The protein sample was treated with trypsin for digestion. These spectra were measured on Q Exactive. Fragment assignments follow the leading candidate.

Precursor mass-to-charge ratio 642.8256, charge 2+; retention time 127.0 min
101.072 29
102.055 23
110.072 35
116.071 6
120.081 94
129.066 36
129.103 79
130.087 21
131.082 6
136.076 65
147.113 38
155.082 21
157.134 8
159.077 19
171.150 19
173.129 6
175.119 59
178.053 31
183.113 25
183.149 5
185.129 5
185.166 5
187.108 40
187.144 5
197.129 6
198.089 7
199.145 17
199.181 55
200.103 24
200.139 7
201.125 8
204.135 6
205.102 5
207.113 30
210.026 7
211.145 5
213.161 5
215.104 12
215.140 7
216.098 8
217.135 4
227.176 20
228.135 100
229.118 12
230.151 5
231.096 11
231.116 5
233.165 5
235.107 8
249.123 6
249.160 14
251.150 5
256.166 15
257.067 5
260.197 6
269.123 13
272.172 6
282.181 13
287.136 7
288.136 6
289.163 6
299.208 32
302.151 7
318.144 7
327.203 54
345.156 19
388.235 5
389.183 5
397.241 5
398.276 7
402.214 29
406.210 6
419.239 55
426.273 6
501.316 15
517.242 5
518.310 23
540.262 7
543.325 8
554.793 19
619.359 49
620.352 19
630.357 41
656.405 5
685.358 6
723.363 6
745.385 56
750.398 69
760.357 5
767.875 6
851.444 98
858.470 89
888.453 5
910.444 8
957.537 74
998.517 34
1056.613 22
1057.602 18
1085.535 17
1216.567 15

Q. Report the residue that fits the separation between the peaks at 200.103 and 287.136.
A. Measured gap 87.033 versus residue mass 87.032: a match to serine (S).

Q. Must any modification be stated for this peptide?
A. None.

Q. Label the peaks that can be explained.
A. a2 (101.07), F immonium (120.08), b2 (129.07), y1 (175.12), internal-GAS-H2O (198.09), b3 (200.10), internal-GAS (216.10), b4-H2O (269.12), b4 (287.14), y3-NH3 (402.21), y3 (419.24), b6-H2O (517.24), y4 (518.31), y5 (619.36), y6 (750.40), y7 (851.44), y8 (998.52)

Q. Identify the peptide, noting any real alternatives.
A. AGASFTMTVPFR, 0.99